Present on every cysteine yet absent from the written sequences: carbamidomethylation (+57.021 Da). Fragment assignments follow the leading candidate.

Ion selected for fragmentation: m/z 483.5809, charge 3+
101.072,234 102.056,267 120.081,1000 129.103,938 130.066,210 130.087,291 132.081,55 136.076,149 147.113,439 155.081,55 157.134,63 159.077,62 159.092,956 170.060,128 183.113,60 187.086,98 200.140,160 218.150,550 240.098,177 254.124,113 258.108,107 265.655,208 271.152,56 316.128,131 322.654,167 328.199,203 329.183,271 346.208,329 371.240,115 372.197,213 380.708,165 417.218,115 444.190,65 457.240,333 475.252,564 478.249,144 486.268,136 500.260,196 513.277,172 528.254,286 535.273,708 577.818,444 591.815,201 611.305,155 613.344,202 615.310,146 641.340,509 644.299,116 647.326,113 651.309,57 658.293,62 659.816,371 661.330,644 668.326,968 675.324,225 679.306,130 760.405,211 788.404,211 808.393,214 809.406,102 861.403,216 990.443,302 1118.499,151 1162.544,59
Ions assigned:
imm. F: 120.081
y10(2+): 668.326
imm. W: 159.092
y1-18: 129.103
y5: 661.330
y4: 475.252
y2: 218.150
b5: 641.340
y1: 147.113
y10-17(2+): 659.816
y4-18: 457.240
y3: 346.208
y1-17: 130.087
internal NREQ: 528.254
y3-17: 329.183
imm. E: 102.056
imm. Q: 101.072
y6: 808.393
b6: 788.404
a6: 760.405
y3-18: 328.199
a5: 613.344
internal EQ-18: 240.098
b4: 513.277
y5-17(2+): 322.654
a2: 200.140
y9(2+): 611.305
internal WE: 316.128
y5-17: 644.299
internal EQ: 258.108
internal WEQ: 444.190
internal NR: 271.152
Plausible peptides:
1. INREQFWEQAK, probability 0.99
Mods: none
Formula: C65H97N19O19
Bond coverage: 9 of 10
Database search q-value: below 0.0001
Species: Homo sapiens
Precursor neutral mass: 1447.721 Da
Stretches of unproven order: R3-E4

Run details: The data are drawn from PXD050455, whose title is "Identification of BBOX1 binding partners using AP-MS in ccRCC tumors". The sample under study is from Homo sapiens. Recorded for this sample: material: cell-derived xenograft tumor; extract: HA-agarose immunoprecipitate, tryptic digest. Peptides were generated by digestion with trypsin. Mass spectrometer Q Exactive HF, fragmentation HCD.